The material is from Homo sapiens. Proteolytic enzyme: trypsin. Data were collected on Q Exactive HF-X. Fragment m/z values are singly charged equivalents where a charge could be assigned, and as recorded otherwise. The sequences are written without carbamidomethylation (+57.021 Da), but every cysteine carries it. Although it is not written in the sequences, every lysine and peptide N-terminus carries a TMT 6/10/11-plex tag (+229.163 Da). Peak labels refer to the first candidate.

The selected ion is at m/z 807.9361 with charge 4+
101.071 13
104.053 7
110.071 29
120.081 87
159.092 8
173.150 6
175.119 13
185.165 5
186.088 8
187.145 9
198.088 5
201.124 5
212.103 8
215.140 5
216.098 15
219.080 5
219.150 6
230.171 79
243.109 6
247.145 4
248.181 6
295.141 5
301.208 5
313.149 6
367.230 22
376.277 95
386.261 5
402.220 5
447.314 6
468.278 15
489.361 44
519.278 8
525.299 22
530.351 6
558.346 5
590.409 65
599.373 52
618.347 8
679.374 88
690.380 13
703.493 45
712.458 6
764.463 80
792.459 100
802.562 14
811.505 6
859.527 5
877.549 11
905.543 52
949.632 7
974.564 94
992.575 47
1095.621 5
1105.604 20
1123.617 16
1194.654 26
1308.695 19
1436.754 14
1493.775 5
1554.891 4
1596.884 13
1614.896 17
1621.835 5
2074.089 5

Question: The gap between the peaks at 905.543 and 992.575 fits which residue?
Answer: The step is 87.032; serine (S) has residue mass 87.032 and matches it.

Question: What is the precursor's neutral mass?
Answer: In daltons, 3227.715, from (m/z − 1.00728) × 4.

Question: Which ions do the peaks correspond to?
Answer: [(376.277, "y1 +K"), (489.361, "y2 +L"), (590.409, "y3 +T"), (703.493, "y4 +I"), (802.562, "y5 +V"), (949.632, "y6 +F"), (367.230, "b1 +H"), (468.278, "b2 +T"), (525.299, "b3 +G"), (679.374, "b5 +PG"), (792.459, "b6 +L"), (905.543, "b7 +L"), (992.575, "b8 +S"), (1123.617, "b9 +M"), (1194.654, "b10 +A"), (1308.695, "b11 +N"), (1436.754, "b12 +Q"), (1493.775, "b13 +G"), (1621.835, "b14 +Q"), (974.564, "b8-H2O"), (1105.604, "b9-H2O"), (764.463, "a6"), (877.549, "a7"), (1095.621, "a9"), (186.088, "internal AN"), (187.145, "internal IT-CO"), (198.088, "internal NT-H2O"), (201.124, "internal LS"), (212.103, "internal GPG"), (215.140, "internal IT"), (216.098, "internal NT"), (219.080, "internal SM"), (219.150, "internal FV-CO"), (243.109, "internal NQ"), (247.145, "internal FV"), (313.149, "internal TGPG"), (101.071, "immonium Q"), (104.053, "immonium M"), (110.071, "immonium H"), (120.081, "immonium F"), (230.171, "whole tag")]

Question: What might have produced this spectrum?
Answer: {"HTGPGLLSMANQGQNTNNSQFVITLK": 0.99}

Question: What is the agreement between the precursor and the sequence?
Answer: Computed m/z 807.9354, giving +0.8 ppm error.

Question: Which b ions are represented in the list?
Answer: b1, b2, b3, b5, b6, b7, b8, b9, b10, b11, b12, b13 and b14.